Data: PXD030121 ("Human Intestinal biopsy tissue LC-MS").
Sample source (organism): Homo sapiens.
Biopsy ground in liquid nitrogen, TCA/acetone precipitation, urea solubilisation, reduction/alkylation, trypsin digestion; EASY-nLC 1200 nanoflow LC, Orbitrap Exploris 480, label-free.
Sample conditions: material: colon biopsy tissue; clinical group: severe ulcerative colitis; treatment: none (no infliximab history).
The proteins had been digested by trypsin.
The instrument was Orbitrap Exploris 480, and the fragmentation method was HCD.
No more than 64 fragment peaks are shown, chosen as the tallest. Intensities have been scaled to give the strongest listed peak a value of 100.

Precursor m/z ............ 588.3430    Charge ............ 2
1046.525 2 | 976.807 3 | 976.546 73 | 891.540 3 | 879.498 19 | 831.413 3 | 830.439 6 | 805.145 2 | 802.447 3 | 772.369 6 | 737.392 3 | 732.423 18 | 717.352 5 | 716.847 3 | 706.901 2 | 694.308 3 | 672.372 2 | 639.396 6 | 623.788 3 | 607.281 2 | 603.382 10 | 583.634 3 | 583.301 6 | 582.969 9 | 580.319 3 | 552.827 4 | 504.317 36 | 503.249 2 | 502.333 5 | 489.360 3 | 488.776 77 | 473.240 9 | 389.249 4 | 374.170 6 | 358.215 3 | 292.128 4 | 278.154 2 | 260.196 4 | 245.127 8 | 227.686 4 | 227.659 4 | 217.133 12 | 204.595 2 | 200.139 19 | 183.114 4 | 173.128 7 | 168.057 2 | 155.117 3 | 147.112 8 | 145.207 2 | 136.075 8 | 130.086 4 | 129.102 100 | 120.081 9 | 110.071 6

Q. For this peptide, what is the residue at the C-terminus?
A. Lysine (K).

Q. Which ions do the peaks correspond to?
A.
y1	147.112
y2	260.196
y4	504.317
y5	603.382
y6	732.423
y7	879.498
y8	976.546
y8²⁺	488.776
y9²⁺	552.827
b2	200.139
b6	672.372
y1-H2O	129.102
y1-NH3	130.086
b2-NH3	183.114
b5-H2O²⁺	278.154
int PF-CO	217.133
int PF	245.127
int PFE	374.170
int PFEV	473.240
Imm-F	120.081

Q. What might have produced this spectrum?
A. AKPFEVPFLK 0.99

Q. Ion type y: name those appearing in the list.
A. y1, y2, y4, y5, y6, y7, y8 and y9.

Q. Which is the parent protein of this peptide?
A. ADP-sugar pyrophosphatase (NUDT5, Q9UKK9), residues 209 to 218.